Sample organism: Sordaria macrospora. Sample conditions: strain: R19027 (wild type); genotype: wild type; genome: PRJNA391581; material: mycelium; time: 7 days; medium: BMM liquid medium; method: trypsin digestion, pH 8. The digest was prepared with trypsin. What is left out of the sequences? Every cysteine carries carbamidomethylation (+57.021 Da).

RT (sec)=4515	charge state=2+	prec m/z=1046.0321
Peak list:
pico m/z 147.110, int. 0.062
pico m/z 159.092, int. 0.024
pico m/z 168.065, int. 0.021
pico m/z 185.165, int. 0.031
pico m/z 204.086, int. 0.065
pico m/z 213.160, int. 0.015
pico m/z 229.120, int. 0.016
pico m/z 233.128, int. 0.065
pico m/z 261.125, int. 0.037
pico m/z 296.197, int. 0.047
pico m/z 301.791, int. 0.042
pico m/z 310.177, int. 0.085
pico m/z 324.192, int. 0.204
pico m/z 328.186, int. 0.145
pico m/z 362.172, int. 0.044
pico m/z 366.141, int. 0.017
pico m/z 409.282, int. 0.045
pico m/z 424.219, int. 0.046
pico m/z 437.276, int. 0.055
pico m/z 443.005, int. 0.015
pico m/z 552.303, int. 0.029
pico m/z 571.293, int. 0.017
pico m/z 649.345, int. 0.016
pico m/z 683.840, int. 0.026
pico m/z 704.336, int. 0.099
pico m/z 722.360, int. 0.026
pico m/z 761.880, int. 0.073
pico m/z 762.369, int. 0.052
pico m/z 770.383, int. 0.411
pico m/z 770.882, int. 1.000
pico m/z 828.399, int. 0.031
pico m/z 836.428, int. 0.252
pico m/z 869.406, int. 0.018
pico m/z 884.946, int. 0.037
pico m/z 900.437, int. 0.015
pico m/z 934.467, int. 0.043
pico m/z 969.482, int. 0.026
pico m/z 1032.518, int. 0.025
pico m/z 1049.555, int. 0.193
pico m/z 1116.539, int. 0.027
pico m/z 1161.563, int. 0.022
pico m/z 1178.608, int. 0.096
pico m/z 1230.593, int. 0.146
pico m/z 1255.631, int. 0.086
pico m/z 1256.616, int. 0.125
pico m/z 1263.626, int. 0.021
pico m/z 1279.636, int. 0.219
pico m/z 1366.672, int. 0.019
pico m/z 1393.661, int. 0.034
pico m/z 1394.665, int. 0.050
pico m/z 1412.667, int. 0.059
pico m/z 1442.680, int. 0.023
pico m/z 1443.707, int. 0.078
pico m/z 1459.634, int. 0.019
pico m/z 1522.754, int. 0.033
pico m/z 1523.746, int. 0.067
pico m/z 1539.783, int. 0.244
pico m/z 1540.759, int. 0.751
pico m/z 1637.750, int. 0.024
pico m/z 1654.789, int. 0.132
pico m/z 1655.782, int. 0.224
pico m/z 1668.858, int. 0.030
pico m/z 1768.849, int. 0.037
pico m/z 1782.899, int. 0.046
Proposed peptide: (-17.03)-QIVIDPYTEGRPPAFNYK (almost certain, 99%)
Molecular formula: C98H143N23O28
Monoisotopic mass: 2090.0473 Da
Error: +1.1 ppm
Share of listed intensity explained: 44%
Cleavages seen: 11 of 17
Species: Sordaria macrospora
Measured neutral mass: 2090.050 Da
Interpreted peaks: 770.38 y13^2, 836.43 y7, 1655.78 y14 M+1, 1279.64 y11, 324.19 b3, 1049.56 y9, 328.19 int(VID), 1654.79 y14, 704.34 int(PYTEGR), 1178.61 y10, 1255.63 b11, 310.18 y2, 761.88 y13-17^2, 147.11 y1, 437.28 b4, 296.20 a3, 424.22 y3, 409.28 a4, 362.17 int(PYT), 552.30 b5, 722.36 y6-17, 1032.52 y9-17, 1637.75 y14-17, 1161.56 y10-17, 571.29 y4